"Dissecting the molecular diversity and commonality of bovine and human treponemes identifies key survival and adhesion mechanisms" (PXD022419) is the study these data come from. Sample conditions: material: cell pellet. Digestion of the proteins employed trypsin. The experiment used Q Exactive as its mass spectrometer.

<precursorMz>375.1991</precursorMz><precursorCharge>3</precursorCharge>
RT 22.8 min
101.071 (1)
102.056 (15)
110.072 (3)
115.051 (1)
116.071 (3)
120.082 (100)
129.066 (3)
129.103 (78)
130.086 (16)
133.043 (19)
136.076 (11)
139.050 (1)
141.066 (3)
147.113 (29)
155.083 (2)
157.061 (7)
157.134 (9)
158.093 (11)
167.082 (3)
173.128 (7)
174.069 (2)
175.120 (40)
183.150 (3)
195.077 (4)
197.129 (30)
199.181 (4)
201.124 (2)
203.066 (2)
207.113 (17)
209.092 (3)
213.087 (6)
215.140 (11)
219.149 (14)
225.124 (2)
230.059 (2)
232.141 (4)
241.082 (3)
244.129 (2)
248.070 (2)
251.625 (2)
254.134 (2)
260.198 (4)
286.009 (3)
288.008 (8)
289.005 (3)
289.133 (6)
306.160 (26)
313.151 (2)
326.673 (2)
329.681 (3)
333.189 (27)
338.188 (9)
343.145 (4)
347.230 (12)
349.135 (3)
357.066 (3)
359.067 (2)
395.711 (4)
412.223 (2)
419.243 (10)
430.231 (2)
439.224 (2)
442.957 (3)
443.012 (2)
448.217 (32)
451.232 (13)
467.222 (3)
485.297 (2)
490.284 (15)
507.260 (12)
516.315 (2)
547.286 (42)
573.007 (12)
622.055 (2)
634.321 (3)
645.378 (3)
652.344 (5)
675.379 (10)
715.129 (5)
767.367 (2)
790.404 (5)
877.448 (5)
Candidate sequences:
* VFSDKVDSAR	high
Modified residues: none; Calculated mass: 1122.5669 Da; Precursor error: +7.6 ppm; Explained intensity: 37%; Protein match: DNA repair protein RadA (radA, A0A0B7GSC9); Neutral mass: 1122.575 Da; Order not fixed by the main ion series: V1-F2, S8-A9
Assignments: imm. F (120.082); y1-NH3 (158.093); y1 (175.120); a2 (219.149); b6-H2O++ (329.681); y3 (333.189); y7++ (395.711); int(SDKV) (430.231); y8++ (439.224); y4 (448.217); y5 (547.286); y6 (675.379); y7 (790.404); y8 (877.448)